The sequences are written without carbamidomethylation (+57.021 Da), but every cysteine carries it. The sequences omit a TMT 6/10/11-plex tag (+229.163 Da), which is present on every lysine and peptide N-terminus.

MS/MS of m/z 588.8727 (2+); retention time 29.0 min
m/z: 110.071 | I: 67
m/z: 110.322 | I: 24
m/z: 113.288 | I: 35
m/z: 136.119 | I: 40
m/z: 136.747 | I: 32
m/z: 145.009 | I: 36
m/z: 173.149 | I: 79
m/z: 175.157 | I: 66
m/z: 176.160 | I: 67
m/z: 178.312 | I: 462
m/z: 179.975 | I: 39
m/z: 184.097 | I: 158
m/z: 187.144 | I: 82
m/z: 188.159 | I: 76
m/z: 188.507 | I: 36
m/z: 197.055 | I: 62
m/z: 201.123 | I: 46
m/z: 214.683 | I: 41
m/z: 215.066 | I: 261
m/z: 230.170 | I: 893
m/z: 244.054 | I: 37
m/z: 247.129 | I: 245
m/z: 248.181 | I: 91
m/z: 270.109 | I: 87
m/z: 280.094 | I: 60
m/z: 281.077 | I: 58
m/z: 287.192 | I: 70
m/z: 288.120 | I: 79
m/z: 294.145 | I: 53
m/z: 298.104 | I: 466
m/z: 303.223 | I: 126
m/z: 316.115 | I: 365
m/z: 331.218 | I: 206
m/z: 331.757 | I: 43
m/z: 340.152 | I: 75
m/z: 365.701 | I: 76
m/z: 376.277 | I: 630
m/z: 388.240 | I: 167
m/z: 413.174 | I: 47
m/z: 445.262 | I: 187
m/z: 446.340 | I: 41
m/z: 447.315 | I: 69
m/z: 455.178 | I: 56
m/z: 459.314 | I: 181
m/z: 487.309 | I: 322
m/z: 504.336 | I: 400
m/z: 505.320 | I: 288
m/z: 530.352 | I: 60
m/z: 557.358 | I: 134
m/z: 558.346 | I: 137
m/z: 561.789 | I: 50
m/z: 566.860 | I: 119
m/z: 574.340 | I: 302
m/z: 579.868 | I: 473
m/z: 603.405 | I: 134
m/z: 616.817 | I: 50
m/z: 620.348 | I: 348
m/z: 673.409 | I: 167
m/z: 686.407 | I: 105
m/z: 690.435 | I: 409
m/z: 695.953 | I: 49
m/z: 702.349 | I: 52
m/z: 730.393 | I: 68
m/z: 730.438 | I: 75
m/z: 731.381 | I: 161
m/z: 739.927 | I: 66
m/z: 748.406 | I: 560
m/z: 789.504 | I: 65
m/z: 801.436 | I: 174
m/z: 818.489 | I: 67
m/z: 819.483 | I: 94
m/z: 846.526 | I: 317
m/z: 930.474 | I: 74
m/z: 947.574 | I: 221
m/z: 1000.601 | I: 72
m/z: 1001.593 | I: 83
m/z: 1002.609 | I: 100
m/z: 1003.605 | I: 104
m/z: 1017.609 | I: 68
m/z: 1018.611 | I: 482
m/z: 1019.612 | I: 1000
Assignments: 230.170 (tag ion), 303.223 (a1+), 331.218 (b1+), 376.277 (y1+), 388.240 (b2+), 447.315 (y2+), 459.314 (a3+), 487.309 (b3+), 504.336 (y3+), 574.340 (b4+), 579.868 (precursor-H2O++), 603.405 (y4+), 673.409 (b5+), 690.435 (y5+), 730.438 (b6+), 789.504 (y6+), 846.526 (y7+)
Peptide candidates:
1. TGVSVGAK, confident
Mods: only the fixed ones; Theoretical neutral mass: 1175.7280 Da; Error: +2.4 ppm; Share of listed intensity explained: 36%; Measured neutral mass: 1175.731 Da; Order taken from the database: none

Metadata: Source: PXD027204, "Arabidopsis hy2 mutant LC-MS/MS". Origin (species): Arabidopsis thaliana. The study asks how the phytochromobilin synthase gene HY2 takes part in the salt stress response of Arabidopsis. Seedlings of wild type (Col-4) and the hy2 mutant were treated with 200 mM NaCl or water (mock) for 5 h. Proteins were compared by TMT6-labelled quantitative proteomics with peptide pre-fractionation. Sample conditions: strain: Col-4; material: seedlings; genotype: wild type; medium: half-strength Murashige and Skoog, 1% sucrose, agar; fraction: 5. The sample was digested using trypsin. Acquisition details: instrument Orbitrap Fusion Lumos, fragmentation HCD.